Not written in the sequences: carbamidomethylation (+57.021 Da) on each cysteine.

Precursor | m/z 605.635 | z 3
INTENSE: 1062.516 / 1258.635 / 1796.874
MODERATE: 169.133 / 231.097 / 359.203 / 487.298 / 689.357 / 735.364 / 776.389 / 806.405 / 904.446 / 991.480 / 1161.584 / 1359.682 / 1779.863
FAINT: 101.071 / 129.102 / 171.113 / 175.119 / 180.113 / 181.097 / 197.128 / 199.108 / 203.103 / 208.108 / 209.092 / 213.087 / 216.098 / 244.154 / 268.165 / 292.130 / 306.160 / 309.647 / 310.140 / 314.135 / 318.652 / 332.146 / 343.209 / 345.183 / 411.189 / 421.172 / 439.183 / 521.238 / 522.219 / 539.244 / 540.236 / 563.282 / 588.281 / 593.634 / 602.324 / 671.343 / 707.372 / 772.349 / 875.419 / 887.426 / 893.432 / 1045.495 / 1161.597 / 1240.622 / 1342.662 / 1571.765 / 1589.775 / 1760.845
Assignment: QPTETPVASQSSDKPSR [99%]
Formula: C74H123N23O30
Explained intensity: 78%
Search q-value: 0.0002
Precursor neutral mass: 1813.883 Da
Order not fixed by the main ion series: Q1-P2, T3-E4, P15-S16
Annotated peaks: {"1258.635": "y12", "1062.516": "y10", "776.389": "y7", "991.480": "y9", "487.298": "y4", "1359.682": "y13", "735.364": "b7-H2O", "359.203": "y3", "689.357": "y6", "806.405": "b8-H2O", "904.446": "y8", "231.097": "TE internal", "1161.584": "y11", "169.133": "PV-CO internal", "539.244": "b5-H2O", "209.092": "b2-NH3", "602.324": "y5", "1589.775": "y15", "310.140": "b3-NH3", "887.426": "y8-NH3", "1240.622": "y12-H2O", "197.128": "PV internal", "208.108": "b2-H2O", "893.432": "b9-H2O", "181.097": "PT-H2O internal", "175.119": "y1", "332.146": "TET internal", "1571.765": "y15-H2O", "268.165": "PVA internal", "213.087": "TE-H2O internal", "203.103": "TE-CO internal", "314.135": "TET-H2O internal", "1342.662": "y13-NH3", "101.071": "a1", "216.098": "SQ internal", "244.154": "y4++", "671.343": "y6-H2O", "171.113": "VA internal", "439.183": "b4-NH3", "199.108": "PT internal", "345.183": "y6++", "1045.495": "y10-NH3"}

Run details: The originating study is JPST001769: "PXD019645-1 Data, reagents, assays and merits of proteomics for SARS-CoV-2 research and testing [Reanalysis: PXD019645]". The enzyme used for digestion was trypsin. The mass spectrometer used for acquisition was Orbitrap Fusion Lumos.